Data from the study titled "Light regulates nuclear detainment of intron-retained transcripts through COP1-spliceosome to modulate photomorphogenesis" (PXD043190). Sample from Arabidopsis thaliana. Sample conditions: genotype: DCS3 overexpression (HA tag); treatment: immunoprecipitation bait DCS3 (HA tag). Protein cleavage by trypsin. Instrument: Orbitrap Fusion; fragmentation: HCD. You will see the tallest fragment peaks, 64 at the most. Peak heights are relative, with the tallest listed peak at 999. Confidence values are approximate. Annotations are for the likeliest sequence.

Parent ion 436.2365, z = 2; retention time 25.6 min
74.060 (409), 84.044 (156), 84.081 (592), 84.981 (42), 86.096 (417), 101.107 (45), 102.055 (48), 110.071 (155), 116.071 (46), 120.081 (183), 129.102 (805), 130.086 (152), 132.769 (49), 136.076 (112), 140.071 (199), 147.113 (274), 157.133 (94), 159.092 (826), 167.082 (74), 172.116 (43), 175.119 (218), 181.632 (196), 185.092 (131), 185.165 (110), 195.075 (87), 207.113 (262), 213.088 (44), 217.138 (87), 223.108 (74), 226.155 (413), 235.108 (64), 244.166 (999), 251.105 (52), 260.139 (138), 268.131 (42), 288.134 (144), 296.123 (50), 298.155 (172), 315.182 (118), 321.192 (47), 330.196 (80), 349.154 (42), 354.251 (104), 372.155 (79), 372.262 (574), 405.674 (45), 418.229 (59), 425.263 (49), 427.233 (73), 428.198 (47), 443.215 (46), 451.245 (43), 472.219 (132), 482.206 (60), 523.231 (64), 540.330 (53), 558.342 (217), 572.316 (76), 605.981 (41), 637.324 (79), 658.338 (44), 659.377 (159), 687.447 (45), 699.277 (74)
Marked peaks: 74.060 is T immonium | 84.044 is a1 | 84.081 is K-NH3 immonium | 101.107 is K immonium | 129.102 is y1-H2O | 130.086 is y1-NH3 | 147.113 is y1 | 159.092 is W immonium | 185.092 is a2 | 195.075 is b2-H2O | 213.088 is b2 | 226.155 is y2-H2O | 244.166 is y2 | 296.123 is b3-H2O | 321.192 is y5-H2O++ | 330.196 is y5++ | 354.251 is y3-H2O | 372.262 is y3 | 427.233 is precursor-H2O++ | 482.206 is b4-H2O | 540.330 is y4-H2O | 558.342 is y4 | 659.377 is y5
Candidate: (pyro)-QTTWKPK
Reliability: 0.98
Other contenders: nothing close
Calculated monoisotopic mass: 870.4600 Da
Error: -1.7 ppm
Precursor neutral mass: 870.458 Da
Residues whose order the peaks leave open: Q1-T2